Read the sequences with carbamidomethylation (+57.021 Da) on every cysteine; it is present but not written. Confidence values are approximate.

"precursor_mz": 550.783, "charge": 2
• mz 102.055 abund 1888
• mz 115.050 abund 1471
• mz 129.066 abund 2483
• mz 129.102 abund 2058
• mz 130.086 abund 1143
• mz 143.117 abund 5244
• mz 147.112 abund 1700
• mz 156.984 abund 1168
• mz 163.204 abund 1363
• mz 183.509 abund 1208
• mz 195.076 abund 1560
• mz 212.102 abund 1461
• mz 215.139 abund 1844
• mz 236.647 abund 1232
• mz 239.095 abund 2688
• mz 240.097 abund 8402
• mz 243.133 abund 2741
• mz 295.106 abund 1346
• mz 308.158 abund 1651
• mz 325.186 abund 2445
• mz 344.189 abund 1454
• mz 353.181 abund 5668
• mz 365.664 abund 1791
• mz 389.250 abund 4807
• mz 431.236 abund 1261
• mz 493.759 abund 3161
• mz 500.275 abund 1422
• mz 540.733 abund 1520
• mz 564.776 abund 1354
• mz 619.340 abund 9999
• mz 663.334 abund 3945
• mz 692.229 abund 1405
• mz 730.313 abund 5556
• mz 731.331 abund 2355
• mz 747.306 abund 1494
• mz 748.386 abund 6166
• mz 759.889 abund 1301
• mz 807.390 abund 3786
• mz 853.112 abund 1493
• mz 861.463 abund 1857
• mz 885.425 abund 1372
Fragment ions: y1 +K 147.112 | y2 +K[+114.0429] 389.250 | y4 +TE 619.340 | y5 +E 748.386 | y6 +L 861.463 | y6^2 431.236 | b2 +[-17.0265]-QQ 240.097 | b3 +L 353.181 | y1-H2O 129.102 | y1-NH3 130.086 | a2 212.102 | a3 325.186 | int. LE-CO 215.139 | int. LE 243.133 | immonium E 102.055
Match: [-17.0265]-QQLETEK[+114.0429]K
Match confidence: 98%
Other possibilities: nothing close
Calculated monoisotopic mass: 1099.5510 Da | Share of listed intensity explained: 49% | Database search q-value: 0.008 | From protein: Ezrin (EZR, P15311) | Precursor neutral mass: 1099.551 Da | Order not shown by the fragments: Q1-Q2, T5-E6

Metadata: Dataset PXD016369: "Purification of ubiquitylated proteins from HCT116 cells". Material from Homo sapiens was analysed. The enzyme used for digestion was trypsin. Which instrument? Q Exactive.